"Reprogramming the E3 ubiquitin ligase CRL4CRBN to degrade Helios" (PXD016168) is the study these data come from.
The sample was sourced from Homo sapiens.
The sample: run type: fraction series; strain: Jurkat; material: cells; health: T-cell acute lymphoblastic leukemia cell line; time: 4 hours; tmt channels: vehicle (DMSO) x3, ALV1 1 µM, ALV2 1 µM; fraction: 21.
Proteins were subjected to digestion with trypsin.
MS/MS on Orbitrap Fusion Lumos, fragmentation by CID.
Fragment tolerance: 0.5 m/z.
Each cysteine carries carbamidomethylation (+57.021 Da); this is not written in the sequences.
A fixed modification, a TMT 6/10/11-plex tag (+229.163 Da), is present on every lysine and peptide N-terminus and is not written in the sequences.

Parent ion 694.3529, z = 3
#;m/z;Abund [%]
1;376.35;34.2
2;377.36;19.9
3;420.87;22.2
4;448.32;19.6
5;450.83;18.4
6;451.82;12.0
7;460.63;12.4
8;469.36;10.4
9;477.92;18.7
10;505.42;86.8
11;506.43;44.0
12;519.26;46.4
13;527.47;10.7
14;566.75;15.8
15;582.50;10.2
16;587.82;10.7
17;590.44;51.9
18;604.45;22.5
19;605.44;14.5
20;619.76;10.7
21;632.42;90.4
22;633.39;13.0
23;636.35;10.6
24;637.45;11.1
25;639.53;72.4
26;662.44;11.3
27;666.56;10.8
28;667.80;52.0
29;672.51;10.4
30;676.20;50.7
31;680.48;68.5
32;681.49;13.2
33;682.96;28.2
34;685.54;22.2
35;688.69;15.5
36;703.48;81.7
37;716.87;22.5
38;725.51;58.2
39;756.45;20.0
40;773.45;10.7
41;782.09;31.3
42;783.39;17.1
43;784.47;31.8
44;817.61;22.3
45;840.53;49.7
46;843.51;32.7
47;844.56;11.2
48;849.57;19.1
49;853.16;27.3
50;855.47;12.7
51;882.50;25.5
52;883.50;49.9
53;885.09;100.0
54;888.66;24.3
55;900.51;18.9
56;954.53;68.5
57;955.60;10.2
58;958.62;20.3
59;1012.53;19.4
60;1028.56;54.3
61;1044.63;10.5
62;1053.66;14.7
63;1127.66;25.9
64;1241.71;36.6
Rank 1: SSFEYGQVNHALAAAMR
Probability: 99%
Other possibilities: nothing close
Formula: C88[13C]4H142N25[15N]O27S; Theoretical neutral mass: 2080.0363 Da; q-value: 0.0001; Protein match: Gamma-tubulin complex component 2 (TUBGCP2, Q9BSJ2); Measured neutral mass: 2080.037 Da; Residues whose order the peaks leave open: S1-E4, M16-R17
Fragment assignments: 376.35 = a_2, 420.87 = y_8(2+), 448.32 = y_4, 477.92 = y_9(2+), 519.26 = y_5, 527.47 = y_10(2+), 619.76 = y_12(2+), 632.42 = y_6, 633.39 = y_6+i, 662.44 = b_4-H2O, 680.48 = b_4, 681.49 = b_4+i, 688.69 = parent-H2O(3+), 703.48 = y_7, 725.51 = b_11(2+), 782.09 = b_12(2+), 817.61 = b_13(2+), 840.53 = y_8, 843.51 = b_5, 844.56 = b_5+i, 853.16 = b_14(2+), 882.50 = b_6-H2O, 888.66 = b_15(2+), 900.51 = b_6, 954.53 = y_9, 955.60 = y_9+i, 1028.56 = b_7, 1053.66 = y_10, 1127.66 = b_8, 1241.71 = b_9